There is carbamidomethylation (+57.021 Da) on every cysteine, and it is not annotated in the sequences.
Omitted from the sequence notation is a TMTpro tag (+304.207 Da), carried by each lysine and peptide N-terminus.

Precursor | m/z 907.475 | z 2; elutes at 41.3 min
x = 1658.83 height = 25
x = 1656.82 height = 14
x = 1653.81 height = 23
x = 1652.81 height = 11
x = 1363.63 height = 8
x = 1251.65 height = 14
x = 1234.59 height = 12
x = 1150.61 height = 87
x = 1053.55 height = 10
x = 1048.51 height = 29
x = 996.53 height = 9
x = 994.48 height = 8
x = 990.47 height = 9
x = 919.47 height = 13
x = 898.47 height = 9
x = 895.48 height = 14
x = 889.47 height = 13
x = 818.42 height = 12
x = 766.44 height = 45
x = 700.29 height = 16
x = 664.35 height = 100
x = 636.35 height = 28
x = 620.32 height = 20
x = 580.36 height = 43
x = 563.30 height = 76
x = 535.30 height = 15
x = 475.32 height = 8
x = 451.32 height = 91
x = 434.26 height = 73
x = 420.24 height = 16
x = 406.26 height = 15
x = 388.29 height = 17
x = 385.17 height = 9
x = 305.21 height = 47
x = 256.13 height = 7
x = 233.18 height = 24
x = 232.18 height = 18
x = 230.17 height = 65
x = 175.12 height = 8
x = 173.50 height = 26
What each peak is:
  451.32 y1 +K
  580.36 y2 +E
  766.44 y3 +W
  895.48 y4 +E
  996.53 y5 +T
  1053.55 y6 +G
  1150.61 y7 +P
  1251.65 y8 +T
  434.26 b1 +E
  563.30 b2 +E
  664.35 b3 +T
  818.42 b5 +PG
  919.47 b6 +T
  1048.51 b7 +E
  1234.59 b8 +W
  1363.63 b9 +E
  406.26 a1
  535.30 a2
  636.35 a3
  898.47 parent-H2O^2+
  256.13 internal TPG
  385.17 internal ETPG
  700.29 internal PGTEWE
  305.21 tag ion
Likeliest peptide: EETPGTEWEK - 99%
Molecular formula: C68[13C]14H126N14[15N]4O27 | Matched intensity: 72% | Backbone bonds with an ion: 9 of 9 | Species: Rattus norvegicus | Residues the ladder does not order: none

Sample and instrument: Source species: Rattus norvegicus. Experimental condition: material: whole brain. Digestion: trypsin. Acquired on Orbitrap Fusion with HCD.